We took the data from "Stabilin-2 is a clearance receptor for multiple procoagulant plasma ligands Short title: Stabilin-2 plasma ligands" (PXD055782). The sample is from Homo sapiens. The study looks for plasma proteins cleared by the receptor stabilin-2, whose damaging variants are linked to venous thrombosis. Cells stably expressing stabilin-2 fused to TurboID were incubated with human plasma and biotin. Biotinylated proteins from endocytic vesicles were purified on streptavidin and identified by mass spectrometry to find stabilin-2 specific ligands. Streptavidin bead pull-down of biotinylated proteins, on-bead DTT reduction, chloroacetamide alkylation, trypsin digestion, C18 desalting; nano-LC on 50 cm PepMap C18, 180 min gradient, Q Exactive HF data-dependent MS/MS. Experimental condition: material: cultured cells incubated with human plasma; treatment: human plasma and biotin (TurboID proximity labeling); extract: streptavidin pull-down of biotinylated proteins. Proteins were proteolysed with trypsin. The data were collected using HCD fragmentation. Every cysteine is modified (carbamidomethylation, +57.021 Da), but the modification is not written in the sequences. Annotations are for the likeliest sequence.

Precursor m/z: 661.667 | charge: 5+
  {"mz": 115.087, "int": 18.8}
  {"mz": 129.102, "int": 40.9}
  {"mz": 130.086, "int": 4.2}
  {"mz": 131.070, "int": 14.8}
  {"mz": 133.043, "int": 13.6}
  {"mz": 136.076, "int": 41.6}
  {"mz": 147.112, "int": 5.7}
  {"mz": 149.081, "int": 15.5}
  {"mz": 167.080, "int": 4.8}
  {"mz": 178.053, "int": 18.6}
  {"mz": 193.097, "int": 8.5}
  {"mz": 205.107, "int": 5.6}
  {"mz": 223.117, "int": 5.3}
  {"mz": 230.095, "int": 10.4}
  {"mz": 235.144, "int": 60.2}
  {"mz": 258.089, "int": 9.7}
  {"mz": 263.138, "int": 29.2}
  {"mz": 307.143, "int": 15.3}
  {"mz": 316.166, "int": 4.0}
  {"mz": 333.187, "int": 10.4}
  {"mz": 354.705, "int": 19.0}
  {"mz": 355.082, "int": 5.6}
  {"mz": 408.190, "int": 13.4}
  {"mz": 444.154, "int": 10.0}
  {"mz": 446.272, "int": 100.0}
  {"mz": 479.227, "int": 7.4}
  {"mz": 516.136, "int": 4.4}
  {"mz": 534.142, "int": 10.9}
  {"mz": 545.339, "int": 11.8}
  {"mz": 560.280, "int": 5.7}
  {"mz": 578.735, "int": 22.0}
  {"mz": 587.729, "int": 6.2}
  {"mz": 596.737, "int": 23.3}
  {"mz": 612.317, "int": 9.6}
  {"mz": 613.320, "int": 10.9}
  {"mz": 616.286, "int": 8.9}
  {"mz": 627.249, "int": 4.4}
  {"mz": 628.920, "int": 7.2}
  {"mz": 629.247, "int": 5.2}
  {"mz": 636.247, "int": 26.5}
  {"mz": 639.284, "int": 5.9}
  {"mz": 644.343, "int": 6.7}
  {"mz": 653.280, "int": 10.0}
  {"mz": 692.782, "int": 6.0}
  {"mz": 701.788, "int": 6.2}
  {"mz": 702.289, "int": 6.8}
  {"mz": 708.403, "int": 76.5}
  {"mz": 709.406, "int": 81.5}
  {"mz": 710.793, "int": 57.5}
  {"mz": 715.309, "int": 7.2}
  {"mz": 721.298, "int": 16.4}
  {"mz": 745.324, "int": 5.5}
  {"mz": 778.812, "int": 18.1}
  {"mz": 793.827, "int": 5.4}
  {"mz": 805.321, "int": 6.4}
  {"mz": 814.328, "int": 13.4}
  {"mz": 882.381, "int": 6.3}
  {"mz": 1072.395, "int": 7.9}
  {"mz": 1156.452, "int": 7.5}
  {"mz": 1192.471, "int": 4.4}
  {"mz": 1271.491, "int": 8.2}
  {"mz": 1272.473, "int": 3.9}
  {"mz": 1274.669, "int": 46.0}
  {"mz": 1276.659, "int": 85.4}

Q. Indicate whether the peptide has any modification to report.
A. Yes. Mods: deamidation on N20.

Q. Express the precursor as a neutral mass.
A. 3303.299 Da, the result of (m/z minus 1.00728) times 5.

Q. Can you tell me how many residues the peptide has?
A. A total of 30 residues.

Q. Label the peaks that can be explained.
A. 147.11 y1 | 307.14 y2 | 408.19 y3 | 479.23 y4 | 616.29 y5 | 745.32 y6 | 882.38 y7 | 1156.45 y10 | 578.74 y10++ | 1271.49 y11 | 636.25 y11++ | 692.78 y12++ | 721.30 y13++ | 778.81 y14++ | 814.33 y15++ | 628.92 y17+++ | 715.31 b7 | 1192.47 b11 | 596.74 b11++ | 653.28 b12++ | 710.79 b13++ | 129.10 y1-H2O | 130.09 y1-NH3 | 627.25 y11-H2O++ | 805.32 y15-H2O++ | 587.73 b11-H2O++ | 701.79 b13-H2O++ | 193.10 a2 | 444.15 internal DPCA | 133.04 C(cam) immonium | 136.08 Y immonium | 702.29 b13-H2O++ M+1

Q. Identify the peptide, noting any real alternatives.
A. GYKGDGHSCTEIDPCADGLN(deam)GGCHEHATCK
Estimated confidence: 0.99
Next best: n/a

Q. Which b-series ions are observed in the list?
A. b7, b11, b12 and b13.

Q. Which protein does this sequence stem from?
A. Stabilin-2 (STAB2, Q8WWQ8), residues 2113 to 2142.